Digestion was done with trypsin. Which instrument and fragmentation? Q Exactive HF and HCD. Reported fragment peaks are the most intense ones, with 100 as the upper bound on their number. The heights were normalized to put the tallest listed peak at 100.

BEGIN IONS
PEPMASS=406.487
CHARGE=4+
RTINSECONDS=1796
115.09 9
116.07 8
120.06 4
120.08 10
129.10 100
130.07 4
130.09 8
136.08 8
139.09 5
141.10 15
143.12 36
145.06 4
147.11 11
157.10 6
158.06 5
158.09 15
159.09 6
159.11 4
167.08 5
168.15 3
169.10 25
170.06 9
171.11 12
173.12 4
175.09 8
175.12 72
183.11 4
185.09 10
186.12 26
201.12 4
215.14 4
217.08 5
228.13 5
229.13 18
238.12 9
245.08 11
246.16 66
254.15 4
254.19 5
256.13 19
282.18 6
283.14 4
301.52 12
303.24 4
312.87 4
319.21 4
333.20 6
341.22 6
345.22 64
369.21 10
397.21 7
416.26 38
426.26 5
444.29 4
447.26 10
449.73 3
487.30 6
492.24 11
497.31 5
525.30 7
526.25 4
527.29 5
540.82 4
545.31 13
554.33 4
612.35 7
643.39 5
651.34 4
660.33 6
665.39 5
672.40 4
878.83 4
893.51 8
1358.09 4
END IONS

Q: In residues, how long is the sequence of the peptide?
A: 16 residues long.

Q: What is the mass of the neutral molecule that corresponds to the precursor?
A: It is 1621.919 Da, since (m/z − 1.00728) × 4 gives that value.

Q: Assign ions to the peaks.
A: int AV-28 at 143.12 | int PS-28 at 157.10 | y1-17 at 158.09 | int PS-18 at 167.08 | b2-17 at 169.10 | int AV at 171.11 | y3^2+ at 173.12 | y1 at 175.12 | int PS at 185.09 | b2 at 186.12 | int DE-28 at 217.08 | y2-17 at 229.13 | int PSA-18 at 238.12 | int DE at 245.08 | y2 at 246.16 | int PSA at 256.13 | int PAI at 282.18 | b7-17^2+ at 333.20 | y3 at 345.22 | int PSAL at 369.21 | int PAID at 397.21 | y4 at 416.26 | int PSALK at 497.31 | int PAIDE at 526.25 | y5-18 at 527.29 | y5 at 545.31 | b6 at 554.33 | y6 at 660.33 | b7-17 at 665.39

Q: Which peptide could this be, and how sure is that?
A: GKPSALKPAIDEAVAR
Confidence in the match: confident, 99%
Also possible: n/a

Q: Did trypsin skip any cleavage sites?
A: Missed sites: 0.